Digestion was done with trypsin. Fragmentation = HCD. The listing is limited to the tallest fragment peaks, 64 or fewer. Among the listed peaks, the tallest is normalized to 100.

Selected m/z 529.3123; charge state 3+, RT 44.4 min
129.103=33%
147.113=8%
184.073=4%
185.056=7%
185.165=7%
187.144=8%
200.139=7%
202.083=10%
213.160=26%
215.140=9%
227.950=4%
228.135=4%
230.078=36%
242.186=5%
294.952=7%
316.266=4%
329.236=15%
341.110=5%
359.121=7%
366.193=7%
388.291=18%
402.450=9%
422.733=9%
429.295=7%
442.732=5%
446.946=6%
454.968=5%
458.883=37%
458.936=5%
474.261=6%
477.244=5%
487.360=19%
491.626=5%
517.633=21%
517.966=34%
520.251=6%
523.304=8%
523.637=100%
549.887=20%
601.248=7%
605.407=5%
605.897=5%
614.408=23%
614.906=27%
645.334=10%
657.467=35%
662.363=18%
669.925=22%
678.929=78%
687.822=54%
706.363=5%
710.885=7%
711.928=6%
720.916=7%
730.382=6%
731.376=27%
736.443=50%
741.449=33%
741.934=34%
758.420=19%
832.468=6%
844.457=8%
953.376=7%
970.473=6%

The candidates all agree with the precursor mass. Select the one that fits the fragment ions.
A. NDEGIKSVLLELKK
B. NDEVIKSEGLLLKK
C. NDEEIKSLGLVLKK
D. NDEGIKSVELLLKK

Option C. Matched b and y ion counts: 7 for A, 7 for B, 13 for C and 7 for D.

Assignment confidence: 0.99
Matched peaks: 523.637 precursor-17^3+; 678.929 y12^2+; 736.443 y13^2+; 230.078 b2; 657.467 y6; 129.103 y1-18; 614.906 y11^2+ isotope; 213.160 int LV; 614.408 y11^2+; 669.925 y12-18^2+; 549.887 y10^2+; 487.360 y4; 388.291 y3; 329.236 y6^2+; 202.083 a2; 523.304 precursor-18^3+; 147.113 y1; 429.295 y8^2+; 185.165 int LV-28; 359.121 b3; 601.248 b5; 605.897 y11-17^2+; 242.186 int IK; 605.407 y11-18^2+; 341.110 b3-18